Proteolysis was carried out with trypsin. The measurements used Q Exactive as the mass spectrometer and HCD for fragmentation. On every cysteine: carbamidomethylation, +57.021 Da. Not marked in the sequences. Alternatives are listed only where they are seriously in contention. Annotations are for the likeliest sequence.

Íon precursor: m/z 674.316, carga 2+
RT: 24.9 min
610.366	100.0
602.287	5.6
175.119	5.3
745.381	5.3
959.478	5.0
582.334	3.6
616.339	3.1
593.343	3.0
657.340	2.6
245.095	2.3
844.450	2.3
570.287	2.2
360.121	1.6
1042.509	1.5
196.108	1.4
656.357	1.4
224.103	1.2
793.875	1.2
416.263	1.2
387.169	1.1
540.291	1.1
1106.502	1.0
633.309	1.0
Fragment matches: 175.119 y1, 224.103 b3-H2O, 416.263 y3, 570.287 y10-CH4SO^2, 602.287 y10^2, 616.339 y5, 745.381 y6, 844.450 y7, 959.478 y8, 1042.509 y9-CH4SO, 1106.502 y9
Sequence: GSPM(ox)DVEAEIQR (99%)
Formula: C54H90N16O22S; Calculated mass: 1346.6136 Da; Explained intensity: 22%; Backbone bonds with an ion: 8 of 11; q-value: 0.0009; Observed mass: 1346.617 Da